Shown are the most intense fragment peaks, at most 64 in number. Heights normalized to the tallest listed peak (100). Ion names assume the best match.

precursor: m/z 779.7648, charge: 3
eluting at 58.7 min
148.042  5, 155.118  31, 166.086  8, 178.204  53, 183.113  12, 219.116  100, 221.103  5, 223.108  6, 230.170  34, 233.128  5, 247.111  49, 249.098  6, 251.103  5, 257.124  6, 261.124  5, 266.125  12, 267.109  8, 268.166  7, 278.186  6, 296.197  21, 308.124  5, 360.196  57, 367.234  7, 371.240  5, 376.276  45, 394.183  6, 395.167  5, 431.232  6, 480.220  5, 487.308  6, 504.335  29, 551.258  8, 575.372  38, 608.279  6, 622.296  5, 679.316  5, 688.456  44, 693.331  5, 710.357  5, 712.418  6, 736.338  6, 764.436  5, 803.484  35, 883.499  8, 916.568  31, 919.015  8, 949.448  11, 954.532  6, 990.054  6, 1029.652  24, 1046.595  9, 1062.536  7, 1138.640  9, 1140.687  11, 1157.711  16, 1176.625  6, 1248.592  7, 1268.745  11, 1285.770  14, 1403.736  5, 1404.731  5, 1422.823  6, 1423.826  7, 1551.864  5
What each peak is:
mz,ion
376.276,y1
504.335,y2
575.372,y3
688.456,y4
803.484,y5
916.568,y6
1029.652,y7
1157.711,y8
1285.770,y9
1422.823,y10
1551.864,y11
247.111,b2
360.196,b3
431.232,b4
487.308,y2-17
1140.687,y8-17
1268.745,y9-17
183.113,b2-64
296.197,b3-64
367.234,b4-64
219.116,a2
249.098,int(EH-18)
257.124,int(QQ)
266.125,int(HQ)
267.109,int(EH)
394.183,int(HQQ)
395.167,int(EHQ)
230.170,intact tag
1423.826,y10 13C
Sequence: M[+15.9949]VLAAAGGVEHQQLLDLAQK[+229.1629]
Confidence: confident
PTMs: oxidation on M1 and a TMT 6/10/11-plex tag on K20
Error: +0.0 ppm
Share of listed intensity explained: 69%
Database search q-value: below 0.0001
From protein: Cytochrome b-c1 complex subunit 1, mitochondrial (Uqcrc1, Q9CZ13)
Position in protein: 229-248
Taxon: Mus musculus
Measured neutral mass: 2336.273 Da
Order not shown by the fragments: M1-V2, A5-V9

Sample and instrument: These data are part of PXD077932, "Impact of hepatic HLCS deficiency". Taxonomy: Mus musculus. Protein cleavage by trypsin. MS/MS on Orbitrap Fusion Lumos, fragmentation by HCD.